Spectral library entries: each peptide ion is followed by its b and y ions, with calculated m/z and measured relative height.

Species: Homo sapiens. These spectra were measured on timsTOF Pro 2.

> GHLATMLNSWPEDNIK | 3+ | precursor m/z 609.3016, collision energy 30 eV
308.172/44 b3
358.185/85 y6(2+)
379.209/60 b4
611.297/51 b6
618.309/63 y5
715.362/59 y6
724.381/36 b7
838.424/41 b8
925.456/100 b9
988.473/38 y8
1111.535/51 b10

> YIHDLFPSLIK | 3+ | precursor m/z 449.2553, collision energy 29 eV
277.155/41 b2
373.281/49 y3
414.214/45 b3
460.313/75 y4
529.241/100 b4
535.306/50 y9(2+)
557.366/54 y5
642.325/33 b5
704.434/49 y6
789.393/68 b6

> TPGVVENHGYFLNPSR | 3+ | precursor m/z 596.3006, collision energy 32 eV
256.129/5 b3
262.151/54 y2
359.204/62 y3
417.709/75 b8(2+)
454.266/36 b5
473.247/79 y4
527.751/69 b10(2+)
586.331/63 y5
602.797/60 y10(2+)
657.828/44 b12(2+)
667.318/26 y11(2+)
697.352/34 b7
716.852/100 y12(2+)
733.399/61 y6
766.386/43 y13(2+)
794.897/38 y14(2+)
834.410/63 b8
843.423/43 y15(2+)
896.462/29 y7
953.484/50 y8
1054.495/55 b10
1090.543/28 y9

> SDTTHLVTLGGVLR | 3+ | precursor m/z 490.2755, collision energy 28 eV
501.314/79 y5
542.221/63 b5
614.398/41 y6
633.880/100 y12(2+)
655.305/70 b6
754.373/48 b7
814.515/76 y8
927.599/66 y9
1025.526/70 b10

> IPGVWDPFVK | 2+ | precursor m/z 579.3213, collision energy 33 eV
246.181/99 y2
367.234/100 b4
393.250/58 y3
490.302/54 y4
605.329/52 y5
668.340/38 b6
765.393/73 b7
791.409/65 y6
890.477/40 y7
912.461/42 b8
947.499/77 y8
1044.551/44 y9

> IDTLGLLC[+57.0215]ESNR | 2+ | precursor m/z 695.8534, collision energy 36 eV
330.166/49 b3
376.194/58 y3
500.271/30 b5
505.237/31 y4
613.356/60 b6
665.267/90 y5
778.351/70 y6
891.435/69 y7
948.457/100 y8
1061.541/15 y9
1162.589/23 y10
1277.615/15 y11

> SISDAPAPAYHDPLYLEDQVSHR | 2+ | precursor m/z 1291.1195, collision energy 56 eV
399.210/73 y3
474.219/100 b5
571.272/69 b6
1146.554/54 y9
1225.548/54 b12
1356.691/48 y11
1471.718/7 y12

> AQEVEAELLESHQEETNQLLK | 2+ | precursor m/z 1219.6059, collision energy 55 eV
329.146/100 b3
615.382/65 y5
628.294/75 b6
757.336/31 b7
870.420/43 b8
974.515/45 y8
1102.574/38 y9
1239.633/30 y10

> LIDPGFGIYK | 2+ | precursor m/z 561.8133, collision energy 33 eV
342.202/17 b3
480.282/40 y4
627.350/28 y5
684.372/40 y6
781.424/100 y7
896.451/40 y8
1009.535/24 y9

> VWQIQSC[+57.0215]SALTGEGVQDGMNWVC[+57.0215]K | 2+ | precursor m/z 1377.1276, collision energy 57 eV
406.212/100 y3
527.298/59 b4
706.334/60 y5
1293.571/57 y11
1479.635/25 y13

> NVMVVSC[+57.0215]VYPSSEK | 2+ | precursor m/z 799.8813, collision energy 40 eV
276.155/37 y2
345.159/100 b3
363.187/44 y3
444.228/32 b4
450.219/21 y4
543.296/12 b5
547.272/75 y5
630.328/25 b6
710.336/43 y6
790.359/16 b7
809.404/18 y7
889.427/16 b8
969.435/17 y8
1052.490/21 b9
1056.467/32 y9
1155.535/46 y10
1254.604/10 y11
1385.644/21 y12

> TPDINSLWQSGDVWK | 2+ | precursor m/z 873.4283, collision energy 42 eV
314.135/51 b3
333.192/71 y2
427.219/84 b4
432.261/100 y3
604.309/45 y5
628.294/60 b6
691.341/33 y6
741.378/60 b7
819.400/69 y7
927.457/49 b8
1005.479/90 y8
1055.516/32 b9
1118.563/58 y9
1142.548/46 b10
1205.595/69 y10
1319.638/45 y11
1432.722/21 y12
1547.749/41 y13

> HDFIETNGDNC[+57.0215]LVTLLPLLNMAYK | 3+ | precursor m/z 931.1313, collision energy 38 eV
475.262/100 y8(2+)
512.254/38 y4
626.297/54 y5
642.288/68 b5
652.254/23 b11(2+)
708.796/44 b12(2+)
739.381/28 y6
758.330/96 b13(2+)
808.854/51 b14(2+)
857.379/78 b7
921.938/67 b16(2+)
949.518/62 y8
1029.427/50 b9
1062.602/12 y9
1175.686/34 y10
1206.090/55 b21(2+)
1303.501/43 b11